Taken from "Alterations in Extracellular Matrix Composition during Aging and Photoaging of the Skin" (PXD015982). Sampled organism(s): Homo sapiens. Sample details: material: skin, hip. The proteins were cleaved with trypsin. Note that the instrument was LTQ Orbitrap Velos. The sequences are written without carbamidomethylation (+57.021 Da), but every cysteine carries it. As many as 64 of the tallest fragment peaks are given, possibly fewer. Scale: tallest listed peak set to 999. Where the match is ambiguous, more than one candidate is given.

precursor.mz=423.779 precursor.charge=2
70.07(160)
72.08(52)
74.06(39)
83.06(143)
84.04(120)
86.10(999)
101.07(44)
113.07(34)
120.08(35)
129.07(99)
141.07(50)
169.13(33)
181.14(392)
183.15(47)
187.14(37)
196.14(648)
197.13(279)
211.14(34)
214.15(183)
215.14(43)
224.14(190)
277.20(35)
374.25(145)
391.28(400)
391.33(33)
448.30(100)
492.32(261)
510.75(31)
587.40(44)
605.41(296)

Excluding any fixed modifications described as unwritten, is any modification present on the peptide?
Yes. Present: a heavy SILAC label on R7.

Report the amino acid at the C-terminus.
Arginine [R].

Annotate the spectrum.
70.07 is imm P | 74.06 is imm T | 84.04 is imm Q-NH3 | 86.10 is imm L/I | 101.07 is a1 | 181.14 is y1 | 183.15 is int(PL-CO) | 187.14 is int(LT-CO) | 197.13 is int(LT-H2O) | 211.14 is int(PL) | 214.15 is a2 | 215.14 is int(LT) | 224.14 is b2-H2O | 277.20 is y2-NH3 | 374.25 is y3-NH3 | 391.28 is y3 | 492.32 is y4 | 587.40 is y5-H2O | 605.41 is y5

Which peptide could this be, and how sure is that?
{"QLLTPLR(+6)": "near certain, 99%"}

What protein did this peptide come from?
Beta-galactosidase (lacZ, P00722, Escherichia coli), residues 776 to 782.